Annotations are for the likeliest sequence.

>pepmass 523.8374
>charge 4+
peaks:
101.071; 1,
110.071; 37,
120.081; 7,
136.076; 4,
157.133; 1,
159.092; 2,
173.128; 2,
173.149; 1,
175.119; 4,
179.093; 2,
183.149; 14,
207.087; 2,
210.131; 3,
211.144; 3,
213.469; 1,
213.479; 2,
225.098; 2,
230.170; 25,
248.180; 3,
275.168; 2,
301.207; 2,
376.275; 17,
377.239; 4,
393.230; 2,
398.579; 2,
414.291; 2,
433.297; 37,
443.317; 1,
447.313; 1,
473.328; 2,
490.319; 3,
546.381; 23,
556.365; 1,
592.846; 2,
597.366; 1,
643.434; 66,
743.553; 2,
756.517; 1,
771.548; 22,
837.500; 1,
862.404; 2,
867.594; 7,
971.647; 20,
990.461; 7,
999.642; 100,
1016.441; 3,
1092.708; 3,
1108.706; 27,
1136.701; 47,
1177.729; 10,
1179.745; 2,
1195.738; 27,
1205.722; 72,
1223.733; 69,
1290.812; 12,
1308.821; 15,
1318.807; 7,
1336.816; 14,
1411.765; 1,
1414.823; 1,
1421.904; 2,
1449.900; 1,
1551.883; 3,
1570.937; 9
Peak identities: 376.275 [y(1) +K[TMT6plex]], 433.297 [y(2) +G], 546.381 [y(3) +L], 643.434 [y(4) +P], 756.517 [y(5) +I], 301.207 [b(1) +[TMT6plex]-A], 414.291 [b(2) +L], 771.548 [b(3) +K[TMT6plex]], 999.642 [b(5) +PM], 1136.701 [b(6) +H], 1223.733 [b(7) +S], 1336.816 [b(8) +L], 1449.900 [b(9) +I], 1205.722 [b(7)-H2O], 1318.807 [b(8)-H2O], 743.553 [a(3)], 971.647 [a(5)], 1108.706 [a(6)], 1195.738 [a(7)], 1308.821 [a(8)], 1421.904 [a(9)], 183.149 [internal IP-CO], 207.087 [internal HS-H2O], 211.144 [internal IP], 225.098 [internal HS], 110.071 [H immonium], 230.170 [cleaved tag]
Likeliest peptide: [TMT6plex]-ALK[TMT6plex]PMHSLIPLGK[TMT6plex] - confident
Modifications: a TMT 6/10/11-plex tag on the N-terminus, a TMT 6/10/11-plex tag on K3 and a TMT 6/10/11-plex tag on K13; Formula: C89[13C]12H173N20[15N]3O21S; Monoisotopic mass: 2091.3211 Da; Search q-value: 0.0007; From protein: Lipopolysaccharide-responsive and beige-like anchor protein (LRBA, P50851); Position in protein: 1471-1483

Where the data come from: The sample is from Homo sapiens. Recorded for this sample: material: esophageal biopsy; multiplexed: Barrett's esophagus, paired adjacent normal and non-Barrett's control biopsies. Proteolytic enzyme: trypsin. Acquisition was done on Q Exactive HF-X. Peaks come from MaxQuant's processed lists, in which most multiply charged fragments are given as 1+.